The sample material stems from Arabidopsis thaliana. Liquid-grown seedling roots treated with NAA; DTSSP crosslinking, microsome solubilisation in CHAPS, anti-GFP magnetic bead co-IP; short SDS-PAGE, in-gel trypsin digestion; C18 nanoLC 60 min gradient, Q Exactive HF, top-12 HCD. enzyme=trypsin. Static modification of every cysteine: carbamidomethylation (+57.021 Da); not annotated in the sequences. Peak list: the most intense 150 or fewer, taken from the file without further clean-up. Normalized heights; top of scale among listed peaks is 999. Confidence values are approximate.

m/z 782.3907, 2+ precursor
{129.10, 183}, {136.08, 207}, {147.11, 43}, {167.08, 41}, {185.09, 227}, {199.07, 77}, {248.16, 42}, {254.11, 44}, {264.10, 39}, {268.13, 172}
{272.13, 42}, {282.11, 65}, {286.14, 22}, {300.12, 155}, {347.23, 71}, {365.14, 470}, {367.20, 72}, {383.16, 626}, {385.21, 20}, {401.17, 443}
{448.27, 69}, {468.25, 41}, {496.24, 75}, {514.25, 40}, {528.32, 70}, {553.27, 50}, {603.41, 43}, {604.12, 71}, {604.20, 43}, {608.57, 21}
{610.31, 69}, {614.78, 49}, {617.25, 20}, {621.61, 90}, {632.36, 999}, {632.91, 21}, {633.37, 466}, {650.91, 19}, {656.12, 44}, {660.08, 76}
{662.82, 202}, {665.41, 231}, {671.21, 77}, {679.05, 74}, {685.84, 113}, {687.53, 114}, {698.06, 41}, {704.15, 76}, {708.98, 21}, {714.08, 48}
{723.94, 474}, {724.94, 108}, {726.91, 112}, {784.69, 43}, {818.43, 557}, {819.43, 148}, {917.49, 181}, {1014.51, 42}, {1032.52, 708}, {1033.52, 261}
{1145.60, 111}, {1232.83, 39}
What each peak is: 129.10 (y1-H2O), 147.11 (y1), 167.08 (internal PS-H2O), 185.09 (internal PS), 199.07 (b2-H2O), 248.16 (y2), 268.13 (internal VGE-H2O), 272.13 (internal DVG), 286.14 (internal VGE), 300.12 (b3-H2O), 347.23 (y3), 385.21 (internal IDVG), 401.17 (b4-H2O), 448.27 (y4), 514.25 (b5-H2O), 632.36 (y6), 633.37 (y6+i), 818.43 (y8), 819.43 (y8+i), 917.49 (y9), 1014.51 (y10-H2O), 1032.52 (y10), 1033.52 (y10+i), 1145.60 (y11)
Top candidate: ESTTIDVGEPSTVTK
Estimated confidence: 99%
Lower-ranked matches: none
Modified residues: none
Molecular formula: C65H110N16O28
Calculated mass: 1562.7675 Da
Explained intensity: 56%